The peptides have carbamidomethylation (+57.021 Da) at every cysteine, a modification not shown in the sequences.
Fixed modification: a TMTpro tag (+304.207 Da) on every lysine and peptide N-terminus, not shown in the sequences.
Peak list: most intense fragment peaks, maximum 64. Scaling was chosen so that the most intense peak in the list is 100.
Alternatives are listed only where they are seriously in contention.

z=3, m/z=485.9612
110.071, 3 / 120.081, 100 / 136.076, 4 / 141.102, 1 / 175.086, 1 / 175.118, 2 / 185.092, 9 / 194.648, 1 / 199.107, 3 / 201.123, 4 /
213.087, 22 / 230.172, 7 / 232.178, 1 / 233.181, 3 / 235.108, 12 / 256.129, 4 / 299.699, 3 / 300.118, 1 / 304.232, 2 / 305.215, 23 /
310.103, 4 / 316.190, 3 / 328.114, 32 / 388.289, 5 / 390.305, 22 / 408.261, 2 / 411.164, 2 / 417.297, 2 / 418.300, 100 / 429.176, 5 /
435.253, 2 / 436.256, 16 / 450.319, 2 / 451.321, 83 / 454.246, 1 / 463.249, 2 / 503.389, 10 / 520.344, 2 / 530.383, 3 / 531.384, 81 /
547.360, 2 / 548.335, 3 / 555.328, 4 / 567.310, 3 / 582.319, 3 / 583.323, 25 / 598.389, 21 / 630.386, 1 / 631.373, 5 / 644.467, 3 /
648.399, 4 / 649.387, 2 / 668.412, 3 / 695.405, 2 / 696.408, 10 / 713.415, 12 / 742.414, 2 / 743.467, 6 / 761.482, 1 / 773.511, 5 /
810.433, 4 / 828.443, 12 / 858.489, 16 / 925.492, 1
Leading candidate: LLPDDFK, 50%; else LIPDDFK, 50%
Leucine and isoleucine cannot be told apart here.
Precursor neutral mass: 1454.862 Da
Assigned peaks for the first candidate:
110.071, 3 unknown / 120.081, 100 Imm-F / 136.076, 4 unknown / 141.102, 1 unknown / 175.086, 1 unknown / 175.118, 2 unknown / 185.092, 9 int PD-CO / 194.648, 1 unknown / 199.107, 3 unknown / 201.123, 4 unknown /
213.087, 22 int PD / 230.172, 7 unknown / 232.178, 1 unknown / 233.181, 3 unknown / 235.108, 12 unknown / 256.129, 4 unknown / 299.699, 3 y2++ / 300.118, 1 unknown / 304.232, 2 unknown / 305.215, 23 intact tag /
310.103, 4 unknown / 316.190, 3 unknown / 328.114, 32 int PDD / 388.289, 5 unknown / 390.305, 22 a1 / 408.261, 2 unknown / 411.164, 2 unknown / 417.297, 2 unknown / 418.300, 100 b1 / 429.176, 5 unknown /
435.253, 2 unknown / 436.256, 16 unknown / 450.319, 2 unknown / 451.321, 83 y1 / 454.246, 1 y5-H2O++ / 463.249, 2 y5++ / 503.389, 10 a2 / 520.344, 2 unknown / 530.383, 3 unknown / 531.384, 81 b2 /
547.360, 2 unknown / 548.335, 3 unknown / 555.328, 4 unknown / 567.310, 3 unknown / 582.319, 3 unknown / 583.323, 25 unknown / 598.389, 21 y2 / 630.386, 1 unknown / 631.373, 5 unknown / 644.467, 3 unknown /
648.399, 4 unknown / 649.387, 2 unknown / 668.412, 3 unknown / 695.405, 2 y3-H2O / 696.408, 10 unknown / 713.415, 12 y3 / 742.414, 2 unknown / 743.467, 6 b4 / 761.482, 1 unknown / 773.511, 5 unknown /
810.433, 4 y4-H2O / 828.443, 12 y4 / 858.489, 16 b5 / 925.492, 1 y5

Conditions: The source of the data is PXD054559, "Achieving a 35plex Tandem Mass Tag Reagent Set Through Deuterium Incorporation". The sample was obtained from Homo sapiens. Recorded for this sample: material: cells. Enzymatic digestion was performed using trypsin. Fragmentation mode: HCD.